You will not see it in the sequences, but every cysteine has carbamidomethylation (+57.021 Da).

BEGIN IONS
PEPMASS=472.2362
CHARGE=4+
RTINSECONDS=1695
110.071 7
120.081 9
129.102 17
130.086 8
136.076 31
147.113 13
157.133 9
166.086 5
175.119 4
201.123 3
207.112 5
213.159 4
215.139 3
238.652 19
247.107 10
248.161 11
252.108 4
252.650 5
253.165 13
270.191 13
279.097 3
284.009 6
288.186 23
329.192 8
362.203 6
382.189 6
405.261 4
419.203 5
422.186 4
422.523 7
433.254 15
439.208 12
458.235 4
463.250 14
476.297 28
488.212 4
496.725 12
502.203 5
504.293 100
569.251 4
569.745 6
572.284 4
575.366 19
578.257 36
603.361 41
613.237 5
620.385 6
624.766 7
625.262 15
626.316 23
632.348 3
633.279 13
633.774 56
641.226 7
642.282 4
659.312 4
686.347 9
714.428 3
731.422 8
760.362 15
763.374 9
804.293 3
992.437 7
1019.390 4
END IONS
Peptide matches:
- IRYAVQYDNHYTNTK 99%
Modifications: none
Matched intensity: 72%
Backbone bonds with an ion: 13 of 14
From protein: tRNA-dihydrouridine(20) synthase [NAD(P)+]-like (DUS2, Q9NX74)
Residues: 268-282
Assignments:
147.11: y1 +K
248.16: y2 +T
362.20: y3 +N
463.25: y4 +T
626.32: y5 +Y
763.37: y6 +H
382.19: y6++
439.21: y7++ +N
992.44: y8 +D
496.73: y8++
578.26: y9++ +Y
642.28: y10++ +Q
270.19: b2 +IR
433.25: b3 +Y
504.29: b4 +A
252.65: b4++
603.36: b5 +V
731.42: b6 +Q
129.10: y1-H2O
130.09: y1-NH3
488.21: y8-NH3++
569.25: y9-H2O++
569.75: y9-NH3++
633.28: y10-H2O++
633.77: y10-NH3++
253.17: b2-NH3
405.26: a3
476.30: a4
575.37: a5
252.11: int(NH)
279.10: int(YD)
110.07: Imm-H
136.08: Imm-Y

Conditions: Sampled organism(s): Homo sapiens. The fragments were produced by HCD.